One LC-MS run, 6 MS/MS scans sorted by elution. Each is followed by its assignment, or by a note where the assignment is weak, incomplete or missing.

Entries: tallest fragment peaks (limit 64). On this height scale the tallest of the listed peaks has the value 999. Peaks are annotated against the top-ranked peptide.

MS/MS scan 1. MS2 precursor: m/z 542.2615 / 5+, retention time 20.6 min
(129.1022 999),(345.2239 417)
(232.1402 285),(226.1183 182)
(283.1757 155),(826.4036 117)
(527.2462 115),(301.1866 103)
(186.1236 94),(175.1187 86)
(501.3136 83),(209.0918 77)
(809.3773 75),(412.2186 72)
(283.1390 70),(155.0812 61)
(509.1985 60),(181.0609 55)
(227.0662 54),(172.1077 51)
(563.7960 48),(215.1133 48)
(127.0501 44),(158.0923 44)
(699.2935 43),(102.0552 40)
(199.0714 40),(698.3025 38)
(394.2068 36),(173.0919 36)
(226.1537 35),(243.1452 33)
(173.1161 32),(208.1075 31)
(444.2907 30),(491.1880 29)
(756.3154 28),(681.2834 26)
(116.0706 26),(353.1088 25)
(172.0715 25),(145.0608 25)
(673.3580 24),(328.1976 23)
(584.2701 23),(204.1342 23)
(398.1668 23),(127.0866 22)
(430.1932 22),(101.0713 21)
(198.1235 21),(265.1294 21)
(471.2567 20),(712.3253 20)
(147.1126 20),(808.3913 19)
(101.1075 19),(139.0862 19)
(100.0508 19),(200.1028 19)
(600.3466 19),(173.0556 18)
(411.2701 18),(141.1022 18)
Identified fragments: 147.1126 y1 +K | 204.1342 y2 +G | 301.1866 y3 +P | 600.3466 y6 +GNK | 563.7960 y11++ | 756.3154 b6 | 584.2701 b10++ | 129.1022 y1-H2O | 186.1236 y2-H2O | 283.1757 y3-H2O | 411.2701 y4-H2O | 826.4036 y8-H2O | 101.1075 imm(K) | 102.0552 imm(E)
Candidates, best first: {"(+26.02)-EEDNNKPGKEDGNKPGKEDGNKPGK": 0.35}
Precursor neutral mass: 2706.271 Da

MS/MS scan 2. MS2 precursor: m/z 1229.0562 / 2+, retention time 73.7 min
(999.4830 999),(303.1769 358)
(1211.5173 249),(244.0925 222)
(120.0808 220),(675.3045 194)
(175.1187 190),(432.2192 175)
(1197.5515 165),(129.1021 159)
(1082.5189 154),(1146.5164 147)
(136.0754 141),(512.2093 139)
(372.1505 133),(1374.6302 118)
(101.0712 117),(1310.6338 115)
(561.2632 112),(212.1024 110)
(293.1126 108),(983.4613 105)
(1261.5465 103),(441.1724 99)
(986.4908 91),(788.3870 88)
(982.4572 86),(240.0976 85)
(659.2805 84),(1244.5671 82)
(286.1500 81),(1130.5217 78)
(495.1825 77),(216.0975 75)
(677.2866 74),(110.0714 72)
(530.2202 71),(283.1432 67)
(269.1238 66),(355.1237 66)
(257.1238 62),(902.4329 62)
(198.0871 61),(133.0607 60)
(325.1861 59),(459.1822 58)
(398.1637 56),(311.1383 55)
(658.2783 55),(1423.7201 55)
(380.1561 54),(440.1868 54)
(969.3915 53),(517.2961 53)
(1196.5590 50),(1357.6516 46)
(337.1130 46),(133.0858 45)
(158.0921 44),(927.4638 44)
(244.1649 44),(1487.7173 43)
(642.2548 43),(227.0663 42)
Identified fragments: 175.1187 y1 +R | 303.1769 y2 +Q | 432.2192 y3 +E | 561.2632 y4 +E | 675.3045 y5 +N | 788.3870 y6 +L | 902.4329 y7 +N | 999.4830 y8 +P | 1146.5164 y9 +M(+15.99) | 1261.5465 y10 +N(+0.98) | 1374.6302 y11 +L | 1487.7173 y12 +I | 244.0925 b2 +DQ | 372.1505 b3 +Q | 459.1822 b4 +S | 530.2202 b5 +A | 677.2866 b6 +F | 969.3915 b8 +YE | 158.0921 y1-NH3 | 286.1500 y2-NH3 | 658.2783 y5-NH3 | 982.4572 y8-NH3 | 1082.5189 y9-CH4SO | 1197.5515 y10-CH4SO | 1310.6338 y11-CH4SO | 1423.7201 y12-CH4SO | 227.0663 b2-NH3 | 355.1237 b3-NH3 | 441.1724 b4-H2O | 512.2093 b5-H2O | 659.2805 b6-H2O | 216.0975 a2 | 1196.5590 precursor-CH4SO++ | 212.1024 internal PN | 257.1238 internal QQ | 283.1432 internal FY-CO | 293.1126 internal YE | 311.1383 internal FY | 325.1861 internal PNL | 101.0712 imm(Q) | 120.0808 imm(F) | 136.0754 imm(Y) | 983.4613 y8-NH3 isotope
Candidates, best first: {"DQQSAFYEILN(+0.98)M(+15.99)PNLNEEQR with an M+1 precursor": 0.90}
Matched intensity: 78% | Cleavages seen: 17 of 19 | Precursor neutral mass: 2456.098 Da (M+1 peak) | Residues the ladder does not order: D1-Q2, Y7-E8

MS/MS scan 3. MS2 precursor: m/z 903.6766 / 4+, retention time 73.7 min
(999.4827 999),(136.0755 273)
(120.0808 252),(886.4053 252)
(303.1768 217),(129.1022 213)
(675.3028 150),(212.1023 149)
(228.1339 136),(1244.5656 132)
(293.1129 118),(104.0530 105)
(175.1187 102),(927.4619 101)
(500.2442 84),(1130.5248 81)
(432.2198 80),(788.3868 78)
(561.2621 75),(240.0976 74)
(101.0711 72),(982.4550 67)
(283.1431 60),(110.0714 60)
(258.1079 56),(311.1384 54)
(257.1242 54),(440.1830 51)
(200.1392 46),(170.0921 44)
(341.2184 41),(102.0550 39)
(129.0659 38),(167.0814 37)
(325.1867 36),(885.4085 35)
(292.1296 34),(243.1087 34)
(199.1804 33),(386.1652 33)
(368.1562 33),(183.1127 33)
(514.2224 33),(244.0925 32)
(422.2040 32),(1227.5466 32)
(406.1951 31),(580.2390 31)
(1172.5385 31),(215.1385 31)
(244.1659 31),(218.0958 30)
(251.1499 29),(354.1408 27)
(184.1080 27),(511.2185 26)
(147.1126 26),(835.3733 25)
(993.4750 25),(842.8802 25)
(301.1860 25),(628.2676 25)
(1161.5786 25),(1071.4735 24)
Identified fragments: 175.1187 y1 +R | 303.1768 y2 +Q | 432.2198 y3 +E | 561.2621 y4 +E | 675.3028 y5 +N | 788.3868 y6 +L | 999.4827 y8 +PN | 500.2442 y8++ | 1130.5248 y9 +M | 1244.5656 y10 +N | 258.1079 b3 +ADA | 386.1652 b4 +Q | 514.2224 b5 +Q | 628.2676 b6 +N | 1071.4735 b18++ | 885.4085 y7-NH3 | 982.4550 y8-NH3 | 1227.5466 y10-NH3 | 240.0976 b3-H2O | 368.1562 b4-H2O | 842.8802 b15-H2O++ | 184.1080 internal PN-CO | 200.1392 internal LN-CO | 212.1023 internal PN | 228.1339 internal LN | 243.1087 internal QN | 244.0925 internal DQ | 257.1242 internal QQ | 283.1431 internal FY-CO | 293.1129 internal YE | 311.1384 internal FY | 325.1867 internal PNL | 341.2184 internal ILN | 406.1951 internal YEI | 440.1830 internal FYE | 511.2185 internal AFYE | 101.0711 imm(Q) | 102.0550 imm(E) | 104.0530 imm(M) | 120.0808 imm(F) | 136.0755 imm(Y)
Candidates, best first: {"ADAQQNK(+27.99)FNKDQQSAFYEILNMPNLNEEQR": 0.25, "ADAQQNKFNK(+27.99)DQQSAFYEILNMPNLNEEQR": 0.10}
The doubt is over which residue is modified.
Precursor neutral mass: 3610.677 Da

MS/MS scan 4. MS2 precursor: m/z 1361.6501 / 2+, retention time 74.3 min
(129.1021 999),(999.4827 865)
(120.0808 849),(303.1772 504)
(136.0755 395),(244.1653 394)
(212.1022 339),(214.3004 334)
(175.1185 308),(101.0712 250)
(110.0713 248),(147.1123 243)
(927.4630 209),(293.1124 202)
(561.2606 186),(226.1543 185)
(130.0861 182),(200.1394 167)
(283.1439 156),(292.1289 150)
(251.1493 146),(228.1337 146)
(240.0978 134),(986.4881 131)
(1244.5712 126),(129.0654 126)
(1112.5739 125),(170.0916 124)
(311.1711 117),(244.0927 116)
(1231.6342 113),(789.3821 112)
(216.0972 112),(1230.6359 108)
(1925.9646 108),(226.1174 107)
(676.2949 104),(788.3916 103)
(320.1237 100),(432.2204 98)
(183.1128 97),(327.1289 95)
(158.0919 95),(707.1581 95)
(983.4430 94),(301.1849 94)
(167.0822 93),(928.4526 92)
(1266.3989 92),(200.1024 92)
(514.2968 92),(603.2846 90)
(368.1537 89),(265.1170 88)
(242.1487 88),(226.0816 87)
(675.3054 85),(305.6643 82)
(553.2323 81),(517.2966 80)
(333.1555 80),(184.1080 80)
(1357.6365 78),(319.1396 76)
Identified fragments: 175.1185 y1 +R | 303.1772 y2 +Q | 432.2204 y3 +E | 561.2606 y4 +E | 675.3054 y5 +N | 788.3916 y6 +L | 999.4827 y8 +PN | 1244.5712 y10 +NM | 1357.6365 y11 +L | 158.0919 y1-NH3 | 226.1174 b2-NH3 | 333.1555 internal NAF | 101.0712 imm(Q) | 120.0808 imm(F) | 136.0755 imm(Y)
Candidates, best first: {"NKEQQNAFYEILNMPNLNEEQR": 0.90}
Matched intensity: 35% | Cleavages seen: 9 of 21 | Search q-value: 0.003 | Precursor neutral mass: 2721.286 Da | Residues the ladder does not order: N1-I11, N13-M14, P15-N16

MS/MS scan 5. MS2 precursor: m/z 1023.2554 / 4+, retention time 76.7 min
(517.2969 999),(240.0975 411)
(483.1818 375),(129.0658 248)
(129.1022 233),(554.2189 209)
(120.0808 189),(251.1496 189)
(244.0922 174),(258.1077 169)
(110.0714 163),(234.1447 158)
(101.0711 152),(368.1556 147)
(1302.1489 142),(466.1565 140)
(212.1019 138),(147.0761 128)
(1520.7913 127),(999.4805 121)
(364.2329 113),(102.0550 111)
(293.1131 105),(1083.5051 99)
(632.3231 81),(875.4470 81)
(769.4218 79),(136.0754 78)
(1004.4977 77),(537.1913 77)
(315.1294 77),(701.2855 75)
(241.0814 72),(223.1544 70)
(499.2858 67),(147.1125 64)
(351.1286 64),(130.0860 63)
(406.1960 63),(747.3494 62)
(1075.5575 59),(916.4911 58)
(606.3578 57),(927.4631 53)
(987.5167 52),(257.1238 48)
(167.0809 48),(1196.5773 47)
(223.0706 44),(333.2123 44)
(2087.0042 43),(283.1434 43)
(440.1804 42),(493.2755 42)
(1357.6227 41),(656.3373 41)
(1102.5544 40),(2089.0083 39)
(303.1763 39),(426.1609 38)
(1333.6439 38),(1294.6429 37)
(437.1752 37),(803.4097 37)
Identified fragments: 147.1125 y1 +K | 234.1447 y2 +S | 333.2123 y3 +V | 517.2969 y5 +PS | 632.3231 y6 +D | 747.3494 y7 +D | 875.4470 y8 +K | 1075.5575 y10 +SL | 1520.7913 y14 | 1302.1489 y23++ | 258.1077 b2 +EQ | 129.1022 y1-H2O | 130.0860 y1-NH3 | 499.2858 y5-H2O | 240.0975 b2-H2O | 241.0814 b2-NH3 | 368.1556 b3-H2O | 483.1818 b4-H2O | 554.2189 b5-H2O | 701.2855 b6-H2O | 102.0550 a1 | 212.1019 internal PN | 223.1544 internal LH-CO | 244.0922 internal QN(+0.98) | 251.1496 internal LH | 257.1238 internal QQ | 293.1131 internal YE | 315.1294 internal QN(+0.98)A | 364.2329 internal ILH | 406.1960 internal YEI | 440.1804 internal FYE | 493.2755 internal EILH | 101.0711 imm(Q) | 110.0714 imm(H) | 120.0808 imm(F) | 136.0754 imm(Y)
Candidates, best first: {"EQQN(+0.98)AFYEILHLPNLTEEQRN(+0.98)GFIQSLKDDPSVSK": 0.65, "EQQN(+0.98)AFYEILHLPN(+0.98)LTEEQRNGFIQSLKDDPSVSK": 0.10}
The doubt is over which residue is modified.
Precursor neutral mass: 4088.992 Da

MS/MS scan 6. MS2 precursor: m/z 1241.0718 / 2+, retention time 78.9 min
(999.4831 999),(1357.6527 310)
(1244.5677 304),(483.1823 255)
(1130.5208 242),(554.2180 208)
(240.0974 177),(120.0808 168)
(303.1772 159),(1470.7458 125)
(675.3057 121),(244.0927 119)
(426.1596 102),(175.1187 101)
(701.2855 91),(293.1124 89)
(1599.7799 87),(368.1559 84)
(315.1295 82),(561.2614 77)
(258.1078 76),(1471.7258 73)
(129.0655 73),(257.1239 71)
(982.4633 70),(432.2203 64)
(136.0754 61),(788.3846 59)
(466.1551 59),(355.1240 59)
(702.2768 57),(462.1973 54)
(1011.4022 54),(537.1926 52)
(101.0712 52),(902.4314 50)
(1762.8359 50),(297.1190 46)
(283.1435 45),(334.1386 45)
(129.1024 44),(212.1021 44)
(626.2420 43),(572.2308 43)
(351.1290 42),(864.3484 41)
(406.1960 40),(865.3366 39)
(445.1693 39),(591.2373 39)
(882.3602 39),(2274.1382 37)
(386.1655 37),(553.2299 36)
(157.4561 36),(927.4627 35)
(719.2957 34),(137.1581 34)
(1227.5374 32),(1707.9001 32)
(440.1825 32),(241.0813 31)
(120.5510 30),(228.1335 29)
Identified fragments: 175.1187 y1 +R | 303.1772 y2 +Q | 432.2203 y3 +E | 561.2614 y4 +E | 675.3057 y5 +N | 788.3846 y6 +L | 902.4314 y7 +N | 999.4831 y8 +P | 1130.5208 y9 +M | 1244.5677 y10 +N | 1357.6527 y11 +L | 1470.7458 y12 +I | 1599.7799 y13 +E | 1762.8359 y14 +Y | 258.1078 b2 +EQ | 386.1655 b3 +Q | 572.2308 b5 +N(+0.98)A | 719.2957 b6 +F | 882.3602 b7 +Y | 1011.4022 b8 +E | 982.4633 y8-NH3 | 1227.5374 y10-NH3 | 240.0974 b2-H2O | 241.0813 b2-NH3 | 368.1559 b3-H2O | 483.1823 b4-H2O | 554.2180 b5-H2O | 701.2855 b6-H2O | 702.2768 b6-NH3 | 864.3484 b7-H2O | 865.3366 b7-NH3 | 212.1021 internal PN | 228.1335 internal LN | 244.0927 internal QN(+0.98) | 257.1239 internal QQ | 293.1124 internal YE | 315.1295 internal QN(+0.98)A | 334.1386 internal N(+0.98)AF | 406.1960 internal YEI | 440.1825 internal FYE | 462.1973 internal QN(+0.98)AF | 101.0712 imm(Q) | 120.0808 imm(F) | 136.0754 imm(Y)
Candidates, best first: {"EQQN(+0.98)AFYEILNMPNLNEEQR": 0.99}
Matched intensity: 84% | Cleavages seen: 17 of 19 | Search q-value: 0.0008 | Precursor neutral mass: 2480.129 Da | Residues the ladder does not order: E1-Q2, N4-A5

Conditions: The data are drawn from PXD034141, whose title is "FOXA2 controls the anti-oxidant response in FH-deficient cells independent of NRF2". The sample was obtained from Mus musculus. Cells dual crosslinked (DSG, formaldehyde), anti-FOXA2 or IgG immunoprecipitation, on-bead trypsin digestion, C18 cleanup; Dionex UltiMate 3000 UHPLC with Q Exactive HF, DDA top 10, HCD 28%, MS1 400-1600 m/z. Conditions of this sample: strain: Fh1fl/fl cell line; material: cells; genotype: wild type (Fh1 floxed); treatment: normal IgG pull-down; time: 48 hours culture; extract: RIME immunoprecipitation, on-bead tryptic digest. Enzymatic digestion was performed using trypsin. Fragment spectra were generated by HCD and measured on Q Exactive HF.